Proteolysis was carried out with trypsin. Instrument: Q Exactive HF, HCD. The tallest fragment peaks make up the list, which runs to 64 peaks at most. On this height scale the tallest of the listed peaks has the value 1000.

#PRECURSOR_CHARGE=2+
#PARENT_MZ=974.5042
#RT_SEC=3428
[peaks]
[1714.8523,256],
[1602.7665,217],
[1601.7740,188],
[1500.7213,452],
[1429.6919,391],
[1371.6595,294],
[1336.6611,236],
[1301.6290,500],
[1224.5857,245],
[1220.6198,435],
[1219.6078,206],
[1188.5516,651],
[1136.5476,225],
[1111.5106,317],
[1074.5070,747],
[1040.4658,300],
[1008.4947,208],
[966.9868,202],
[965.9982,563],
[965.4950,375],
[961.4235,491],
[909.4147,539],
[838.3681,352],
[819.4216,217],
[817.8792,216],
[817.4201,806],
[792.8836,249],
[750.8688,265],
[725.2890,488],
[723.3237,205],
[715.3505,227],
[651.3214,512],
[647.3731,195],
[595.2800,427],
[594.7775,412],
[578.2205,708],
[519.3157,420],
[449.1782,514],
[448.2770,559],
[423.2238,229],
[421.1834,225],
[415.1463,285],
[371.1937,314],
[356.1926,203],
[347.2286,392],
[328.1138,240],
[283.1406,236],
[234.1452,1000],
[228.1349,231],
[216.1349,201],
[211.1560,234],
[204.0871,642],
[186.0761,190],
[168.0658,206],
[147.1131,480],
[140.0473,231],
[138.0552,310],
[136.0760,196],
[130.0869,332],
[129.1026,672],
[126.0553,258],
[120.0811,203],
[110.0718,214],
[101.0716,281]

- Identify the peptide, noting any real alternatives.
  NAMLRDEMINLQATISK
Conf.: 99%

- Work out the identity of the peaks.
  147.1131 -> y1 | 234.1452 -> y2 | 347.2286 -> y3 | 448.2770 -> y4 | 519.3157 -> y5 | 647.3731 -> y6 | 961.4235 -> b8 | 1074.5070 -> b9 | 1188.5516 -> b10 | 594.7775 -> b10 2+ | 1301.6290 -> b11 | 651.3214 -> b11 2+ | 1429.6919 -> b12 | 715.3505 -> b12 2+ | 1500.7213 -> b13 | 750.8688 -> b13 2+ | 1601.7740 -> b14 | 1714.8523 -> b15 | 129.1026 -> y1-H2O | 130.0869 -> y1-NH3 | 216.1349 -> y2-H2O | 792.8836 -> b14-NH3 2+ | 965.4950 -> prec-H2O 2+ | 965.9982 -> prec-NH3 2+ | 228.1349 -> int. IN | 356.1926 -> int. NLQ | 101.0716 -> immonium Q | 595.2800 -> b10 2+ isotope | 1602.7665 -> b14 isotope

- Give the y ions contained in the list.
  y1, y2, y3, y4, y5 and y6.